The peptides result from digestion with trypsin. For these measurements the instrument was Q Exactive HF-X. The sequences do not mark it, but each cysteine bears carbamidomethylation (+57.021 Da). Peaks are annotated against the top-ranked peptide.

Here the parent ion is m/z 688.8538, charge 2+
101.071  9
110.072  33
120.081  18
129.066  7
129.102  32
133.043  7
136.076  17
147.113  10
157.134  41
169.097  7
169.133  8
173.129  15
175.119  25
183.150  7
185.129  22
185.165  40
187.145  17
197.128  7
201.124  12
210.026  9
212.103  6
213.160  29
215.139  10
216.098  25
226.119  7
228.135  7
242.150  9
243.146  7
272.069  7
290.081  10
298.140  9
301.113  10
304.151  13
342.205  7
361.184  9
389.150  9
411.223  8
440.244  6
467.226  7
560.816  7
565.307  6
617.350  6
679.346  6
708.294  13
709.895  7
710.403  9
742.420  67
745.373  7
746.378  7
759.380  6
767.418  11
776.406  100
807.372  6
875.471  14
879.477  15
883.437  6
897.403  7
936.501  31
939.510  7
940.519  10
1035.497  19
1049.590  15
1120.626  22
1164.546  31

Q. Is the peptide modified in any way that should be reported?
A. The answer is no.

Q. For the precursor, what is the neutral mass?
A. It is 1375.693 Da, since (m/z − 1.00728) × 2 gives that value.

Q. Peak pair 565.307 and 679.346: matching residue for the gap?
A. gap=114.039; residue=asparagine (N); residue mass=114.043

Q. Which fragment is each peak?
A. 175.12 is y1 +R; 565.31 is y5; 679.35 is y6 +N; 776.41 is y7 +P; 875.47 is y8 +V; 1035.50 is y9 +C; 1164.55 is y10 +E; 213.16 is b2 +IV; 342.21 is b3 +E; 759.38 is y7-NH3; 185.17 is a2; 389.15 is internal-VEC; 120.08 is imm. F; 133.04 is imm. C(cam)

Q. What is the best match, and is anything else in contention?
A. {"IVECVPNFSVGR": "near certain"}

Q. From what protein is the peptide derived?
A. Formimidoyltransferase-cyclodeaminase (DPMN_065497, A0A9D3YTN5, Dreissena polymorpha), residues 4 to 15.

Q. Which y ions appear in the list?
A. y1, y5, y6, y7, y8, y9 and y10.

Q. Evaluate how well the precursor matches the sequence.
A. The error is +0.9 ppm relative to the theoretical m/z of 688.8532.

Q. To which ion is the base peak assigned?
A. The ion y7 gives the peak at m/z 776.406; it corresponds to the last 7 residues (PNFSVGR), charge 1+.